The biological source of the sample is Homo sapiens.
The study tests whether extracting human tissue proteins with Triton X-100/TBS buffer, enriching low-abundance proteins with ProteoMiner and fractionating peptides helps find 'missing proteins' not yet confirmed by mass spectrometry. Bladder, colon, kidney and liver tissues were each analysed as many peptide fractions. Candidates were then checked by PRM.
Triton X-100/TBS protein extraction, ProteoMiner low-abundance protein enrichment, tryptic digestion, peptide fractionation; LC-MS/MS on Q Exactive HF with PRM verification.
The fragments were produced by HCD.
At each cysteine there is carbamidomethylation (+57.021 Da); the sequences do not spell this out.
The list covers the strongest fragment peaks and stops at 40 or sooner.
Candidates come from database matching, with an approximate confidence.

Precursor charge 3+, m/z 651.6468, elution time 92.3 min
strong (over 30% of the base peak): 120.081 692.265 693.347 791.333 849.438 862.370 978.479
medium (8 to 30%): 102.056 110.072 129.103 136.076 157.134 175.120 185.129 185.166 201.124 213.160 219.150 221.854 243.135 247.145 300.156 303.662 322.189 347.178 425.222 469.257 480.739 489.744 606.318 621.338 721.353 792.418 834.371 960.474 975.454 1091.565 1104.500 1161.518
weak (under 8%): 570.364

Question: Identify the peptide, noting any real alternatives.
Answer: (+43.01)-FDRDDVALEGVSHFFR, 0.99

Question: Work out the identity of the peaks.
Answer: 102.056: immonium E, 110.072: immonium H, 120.081: immonium F, 157.134: int. AL-CO, 175.120: y1, 185.129: int. AL, 243.135: int. LE, 300.156: int. LEG, 303.662: y4++, 322.189: y2, 347.178: y5++, 425.222: y7++, 469.257: y3, 480.739: y8-H2O++, 489.744: y8++, 606.318: y4, 692.265: b5, 693.347: y5, 791.333: b6, 792.418: y6, 834.371: a7, 849.438: y7, 862.370: b7, 960.474: y8-H2O, 975.454: b8, 978.479: y8, 1091.565: y9, 1104.500: b9, 1161.518: b10

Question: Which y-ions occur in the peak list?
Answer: y1, y2, y3, y4, y5, y6, y7, y8 and y9.